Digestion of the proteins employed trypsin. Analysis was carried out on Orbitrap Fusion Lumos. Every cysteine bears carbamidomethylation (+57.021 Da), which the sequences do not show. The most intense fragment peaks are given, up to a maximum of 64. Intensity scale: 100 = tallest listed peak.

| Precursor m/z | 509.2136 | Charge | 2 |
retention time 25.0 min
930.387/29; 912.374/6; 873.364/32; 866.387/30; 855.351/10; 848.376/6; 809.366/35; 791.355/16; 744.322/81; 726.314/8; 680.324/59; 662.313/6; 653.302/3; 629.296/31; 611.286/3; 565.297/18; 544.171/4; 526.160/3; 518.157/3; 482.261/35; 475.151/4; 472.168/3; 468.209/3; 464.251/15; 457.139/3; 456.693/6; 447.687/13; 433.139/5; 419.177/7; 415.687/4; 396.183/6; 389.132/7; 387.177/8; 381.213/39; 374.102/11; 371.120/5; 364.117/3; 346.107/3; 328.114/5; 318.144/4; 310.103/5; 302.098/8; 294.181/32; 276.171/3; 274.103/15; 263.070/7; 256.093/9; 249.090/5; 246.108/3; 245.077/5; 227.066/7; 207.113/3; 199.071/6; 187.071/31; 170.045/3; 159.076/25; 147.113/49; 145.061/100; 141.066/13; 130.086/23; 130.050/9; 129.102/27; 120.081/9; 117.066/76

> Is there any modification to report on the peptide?
Yes, report oxidation on M5.

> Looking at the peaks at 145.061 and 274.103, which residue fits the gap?
For a gap of 129.042, the match is glutamate (E), with residue mass 129.043.

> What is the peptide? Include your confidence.
SGEDM[Oxidation]TSFK
Posterior probability: 99%

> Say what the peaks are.
a2 = 117.07, immonium F = 120.08, y1-H2O = 129.10, y1-NH3 = 130.09, b2 = 145.06, y1 = 147.11, internal-GE-CO = 159.08, internal-GE = 187.07, internal-ED-H2O = 227.07, internal-ED = 245.08, a3 = 246.11, internal-M[Oxidation]T = 249.09, b3-H2O = 256.09, internal-DM[Oxidation] = 263.07, b3 = 274.10, y2-H2O = 276.17, y2 = 294.18, internal-GED = 302.10, internal-DM[Oxidation]T-H2O = 346.11, internal-DM[Oxidation]T = 364.12, b4-H2O = 371.12, y3 = 381.21, b4 = 389.13, y8-H2O(2+) = 456.69, y4-H2O = 464.25, b5-CH4SO = 472.17, y4 = 482.26, b5-H2O = 518.16, y5-CH4SO = 565.30, y5-H2O = 611.29, y5 = 629.30, y6-CH4SO = 680.32, y6-H2O = 726.31, y6 = 744.32, y7-CH4SO = 809.37, y7-H2O = 855.35, y8-CH4SO = 866.39, y7 = 873.36, y8-H2O = 912.37, y8 = 930.39

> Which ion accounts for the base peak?
That's b2 at m/z 145.061, in other words the first 2 residues (SG), charge 1+.